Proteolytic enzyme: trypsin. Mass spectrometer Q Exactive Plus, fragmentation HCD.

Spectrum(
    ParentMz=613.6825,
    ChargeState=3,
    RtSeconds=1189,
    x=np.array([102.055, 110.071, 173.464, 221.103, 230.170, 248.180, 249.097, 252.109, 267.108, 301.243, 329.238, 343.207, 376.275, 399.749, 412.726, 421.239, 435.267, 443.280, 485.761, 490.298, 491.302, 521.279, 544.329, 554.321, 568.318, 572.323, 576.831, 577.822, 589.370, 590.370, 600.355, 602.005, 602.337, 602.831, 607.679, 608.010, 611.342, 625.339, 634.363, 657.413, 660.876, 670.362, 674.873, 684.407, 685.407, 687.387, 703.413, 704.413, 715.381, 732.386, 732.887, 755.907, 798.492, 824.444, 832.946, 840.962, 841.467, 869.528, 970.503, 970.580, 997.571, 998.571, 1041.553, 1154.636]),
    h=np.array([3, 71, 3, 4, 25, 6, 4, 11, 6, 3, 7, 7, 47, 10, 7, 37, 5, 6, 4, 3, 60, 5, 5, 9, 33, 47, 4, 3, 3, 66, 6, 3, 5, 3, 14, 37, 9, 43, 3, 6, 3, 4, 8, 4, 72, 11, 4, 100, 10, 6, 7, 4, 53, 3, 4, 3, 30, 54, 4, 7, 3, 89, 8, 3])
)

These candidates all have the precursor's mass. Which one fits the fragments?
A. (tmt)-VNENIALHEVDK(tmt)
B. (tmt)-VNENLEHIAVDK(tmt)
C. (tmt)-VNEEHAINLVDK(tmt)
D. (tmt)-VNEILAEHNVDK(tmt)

Candidate D, (tmt)-VNEILAEHNVDK(tmt). Matches among the b and y ions: 11 for A, 11 for B, 11 for C and 24 for D.

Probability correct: 99%
Ions assigned:
Imm-E: 102.06
Imm-H: 110.07
intact tag: 230.17
internal EH-H2O: 249.10
internal HN: 252.11
internal EH: 267.11
a1: 301.24
b1: 329.24
y1: 376.28
y5-NH3^2: 412.73
y5^2: 421.24
b2: 443.28
y6^2: 485.76
y2: 491.30
y7^2: 521.28
a3: 544.33
b8^2: 568.32
b3: 572.32
y8^2: 577.82
y3: 590.37
p-H2O^3: 607.68
p-NH3^3: 608.01
b9^2: 625.34
y9^2: 634.36
a4: 657.41
b10^2: 674.87
b4: 685.41
y4-NH3: 687.39
y4: 704.41
b11^2: 732.39
b11^2+i: 732.89
y11^2: 755.91
b5: 798.49
y5-NH3: 824.44
y5: 841.47
b6: 869.53
a7: 970.58
b7: 998.57
y7: 1041.55
y8: 1154.64